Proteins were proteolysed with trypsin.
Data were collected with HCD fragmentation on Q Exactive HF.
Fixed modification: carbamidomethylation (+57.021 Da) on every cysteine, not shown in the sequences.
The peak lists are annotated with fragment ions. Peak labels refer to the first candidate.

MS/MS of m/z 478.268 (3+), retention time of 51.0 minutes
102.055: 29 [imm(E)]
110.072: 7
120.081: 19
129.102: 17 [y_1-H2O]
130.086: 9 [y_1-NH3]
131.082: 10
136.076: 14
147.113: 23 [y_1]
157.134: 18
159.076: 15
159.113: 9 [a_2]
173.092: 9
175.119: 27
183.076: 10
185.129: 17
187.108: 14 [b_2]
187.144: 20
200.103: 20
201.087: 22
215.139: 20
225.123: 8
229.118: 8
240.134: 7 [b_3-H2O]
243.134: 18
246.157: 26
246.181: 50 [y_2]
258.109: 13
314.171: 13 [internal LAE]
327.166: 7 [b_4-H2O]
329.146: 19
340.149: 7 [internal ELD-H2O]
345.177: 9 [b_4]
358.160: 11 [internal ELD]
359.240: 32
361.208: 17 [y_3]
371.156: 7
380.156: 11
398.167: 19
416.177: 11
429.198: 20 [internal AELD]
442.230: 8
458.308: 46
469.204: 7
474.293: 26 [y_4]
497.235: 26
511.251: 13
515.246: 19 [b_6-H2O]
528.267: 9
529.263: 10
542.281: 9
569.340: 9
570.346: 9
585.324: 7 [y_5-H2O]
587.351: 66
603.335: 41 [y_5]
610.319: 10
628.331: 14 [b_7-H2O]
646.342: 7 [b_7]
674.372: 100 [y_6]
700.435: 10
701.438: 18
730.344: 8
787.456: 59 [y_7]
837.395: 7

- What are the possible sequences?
  VSASSTILAELDVK - confident, 99%
Further peaks fit a co-eluting peptide: AQEIESAIEVLAR/3 at m/z 476.93, with y_1 175.119, b_2 200.103, y_2 246.157, b_3 329.146, y_3 359.240, b_4 442.230, y_4 458.308, y_5 587.351, y_6 700.435